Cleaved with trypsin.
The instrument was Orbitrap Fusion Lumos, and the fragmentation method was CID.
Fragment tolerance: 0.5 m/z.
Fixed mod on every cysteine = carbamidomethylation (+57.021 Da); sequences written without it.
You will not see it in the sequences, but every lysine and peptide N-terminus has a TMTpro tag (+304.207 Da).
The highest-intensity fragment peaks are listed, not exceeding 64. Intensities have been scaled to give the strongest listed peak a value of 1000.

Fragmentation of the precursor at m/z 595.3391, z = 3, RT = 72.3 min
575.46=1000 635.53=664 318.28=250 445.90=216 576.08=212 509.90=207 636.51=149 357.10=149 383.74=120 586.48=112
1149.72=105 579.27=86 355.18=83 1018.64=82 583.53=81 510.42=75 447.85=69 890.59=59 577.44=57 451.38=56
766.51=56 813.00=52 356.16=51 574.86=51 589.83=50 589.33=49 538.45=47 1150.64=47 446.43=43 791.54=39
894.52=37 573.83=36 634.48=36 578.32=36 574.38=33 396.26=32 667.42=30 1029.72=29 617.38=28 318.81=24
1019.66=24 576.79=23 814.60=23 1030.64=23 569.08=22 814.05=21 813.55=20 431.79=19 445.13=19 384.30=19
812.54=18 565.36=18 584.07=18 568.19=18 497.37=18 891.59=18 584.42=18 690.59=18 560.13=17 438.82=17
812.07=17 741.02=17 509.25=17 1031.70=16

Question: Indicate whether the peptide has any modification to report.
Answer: No reportable modification.

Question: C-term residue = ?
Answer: Lysine, K.

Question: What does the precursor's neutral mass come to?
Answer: Result 1782.995 Da; calc: (m/z − 1.00728) × 3.

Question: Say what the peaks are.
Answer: y3^2 = 318.28, y4^2 = 383.74, b5^2 = 445.90, y5^2 = 447.85, y1 = 451.38, b6^2 = 509.90, y2 = 538.45, b7^2 = 575.46, y3-18 = 617.38, y3 = 635.53, y3 iso1 = 636.51, b9^2 = 667.42, y4 = 766.51, b4 = 791.54, b5 = 890.59, b5 iso1 = 891.59, y5 = 894.52, b6 = 1018.64, b6 iso1 = 1019.66, b7 = 1149.72, b7 iso1 = 1150.64

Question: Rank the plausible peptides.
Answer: MLQNVQMPSK
Conf.: 0.99

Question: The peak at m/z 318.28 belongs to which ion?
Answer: The signal at m/z 318.28 corresponds to y3^2, namely the last 3 residues (PSK), charge 2+.